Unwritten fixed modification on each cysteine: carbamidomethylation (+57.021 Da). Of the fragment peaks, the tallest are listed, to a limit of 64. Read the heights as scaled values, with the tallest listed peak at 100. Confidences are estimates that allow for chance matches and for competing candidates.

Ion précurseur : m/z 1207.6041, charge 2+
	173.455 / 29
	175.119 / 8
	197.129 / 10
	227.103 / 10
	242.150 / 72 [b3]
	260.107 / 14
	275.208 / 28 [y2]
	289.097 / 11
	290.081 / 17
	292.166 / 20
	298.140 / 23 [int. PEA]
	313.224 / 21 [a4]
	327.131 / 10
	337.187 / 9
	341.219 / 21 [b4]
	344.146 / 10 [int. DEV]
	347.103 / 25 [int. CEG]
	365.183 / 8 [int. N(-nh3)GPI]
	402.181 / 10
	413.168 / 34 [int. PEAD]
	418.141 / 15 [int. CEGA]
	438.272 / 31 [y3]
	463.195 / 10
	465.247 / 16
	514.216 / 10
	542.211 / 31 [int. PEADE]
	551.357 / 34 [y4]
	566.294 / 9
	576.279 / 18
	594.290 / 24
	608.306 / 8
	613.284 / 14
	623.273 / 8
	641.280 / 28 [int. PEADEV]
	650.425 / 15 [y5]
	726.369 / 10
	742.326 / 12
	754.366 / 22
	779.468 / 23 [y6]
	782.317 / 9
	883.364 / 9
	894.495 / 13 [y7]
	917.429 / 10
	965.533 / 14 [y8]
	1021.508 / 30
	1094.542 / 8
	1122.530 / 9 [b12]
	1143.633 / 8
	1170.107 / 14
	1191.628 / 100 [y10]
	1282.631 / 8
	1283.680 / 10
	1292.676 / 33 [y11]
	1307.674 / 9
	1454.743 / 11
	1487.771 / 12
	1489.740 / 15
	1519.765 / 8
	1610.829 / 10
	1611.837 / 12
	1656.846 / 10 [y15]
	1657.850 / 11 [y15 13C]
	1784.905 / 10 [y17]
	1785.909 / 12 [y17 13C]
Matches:
- AGIVCEGAN(-nh3)GPITPEADEVLYKK | 0.70
Neutral mass: 2413.194 Da

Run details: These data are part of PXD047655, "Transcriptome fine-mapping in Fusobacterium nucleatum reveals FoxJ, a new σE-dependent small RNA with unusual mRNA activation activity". The sample analysed here came from Fusobacterium nucleatum subsp. nucleatum ATCC 23726. Sample details: strain: ATCC 23726; material: cells; genome: NZ_CP028109.1. The peptides come from proteins digested with trypsin. Instrument: Orbitrap Fusion, HCD.